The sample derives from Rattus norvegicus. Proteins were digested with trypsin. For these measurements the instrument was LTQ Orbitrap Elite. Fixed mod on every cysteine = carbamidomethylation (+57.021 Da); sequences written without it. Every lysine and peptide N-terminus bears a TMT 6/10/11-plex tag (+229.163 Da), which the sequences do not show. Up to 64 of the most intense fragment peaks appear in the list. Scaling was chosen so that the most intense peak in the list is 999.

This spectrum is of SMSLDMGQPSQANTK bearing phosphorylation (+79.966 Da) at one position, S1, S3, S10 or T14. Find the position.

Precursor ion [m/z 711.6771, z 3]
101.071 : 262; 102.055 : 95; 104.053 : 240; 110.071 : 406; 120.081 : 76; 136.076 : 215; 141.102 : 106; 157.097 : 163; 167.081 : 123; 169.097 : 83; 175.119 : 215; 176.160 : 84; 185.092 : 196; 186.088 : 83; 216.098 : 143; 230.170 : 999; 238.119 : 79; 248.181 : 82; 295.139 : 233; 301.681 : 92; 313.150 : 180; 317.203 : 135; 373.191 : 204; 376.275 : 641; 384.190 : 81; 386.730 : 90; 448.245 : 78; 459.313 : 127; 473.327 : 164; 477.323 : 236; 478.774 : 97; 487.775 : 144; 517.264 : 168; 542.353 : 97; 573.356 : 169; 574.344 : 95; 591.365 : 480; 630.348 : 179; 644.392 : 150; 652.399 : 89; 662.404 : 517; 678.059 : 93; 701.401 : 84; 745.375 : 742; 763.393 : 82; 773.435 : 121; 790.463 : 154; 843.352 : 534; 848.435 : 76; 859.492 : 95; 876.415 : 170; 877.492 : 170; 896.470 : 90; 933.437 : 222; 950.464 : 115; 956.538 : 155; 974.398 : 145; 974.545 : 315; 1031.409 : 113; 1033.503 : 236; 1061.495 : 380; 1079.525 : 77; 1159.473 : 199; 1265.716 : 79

S3 is the site: SMS(ph)LDMGQPSQANTK. S3 accounts for b1 at 317.203 and b2 at 448.245, which S1 cannot do. The signal assigned to b5 at 843.352, y7 at 974.545 and b8 at 1159.473 is compatible with S3 and not with S10. Localization to S3 is in line with y3 at 591.365, y4 at 662.404 and b5 at 843.352; localization to T14 is not.

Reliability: 0.99
Assigned peaks: y1 at 376.275, y2 at 477.323, y3 at 591.365, y4 at 662.404, y5 at 790.463, y6 at 877.492, y7 at 974.545, y7++ at 487.775, b1 at 317.203, b2 at 448.245, b5 at 843.352, b6 at 974.398, b7 at 1031.409, b8 at 1159.473, y2-H2O at 459.313, y3-H2O at 573.356, y3-NH3 at 574.344, y4-H2O at 644.392, y5-NH3 at 773.435, y5-H2O++ at 386.730, y7-H2O at 956.538, y7-H2O++ at 478.774, b3-H3PO4 at 517.264, b4-H3PO4 at 630.348, b5-H3PO4 at 745.375, b6-H3PO4 at 876.415, b7-H3PO4 at 933.437, b8-H3PO4 at 1061.495, internal PS-CO at 157.097, internal PS-H2O at 167.081, internal PS at 185.092, internal GQ at 186.088, internal SQ at 216.098, internal QPS-H2O at 295.139, internal QPS at 313.150, internal PSQA at 384.190, immonium Q at 101.071, immonium M at 104.053, intact tag at 230.170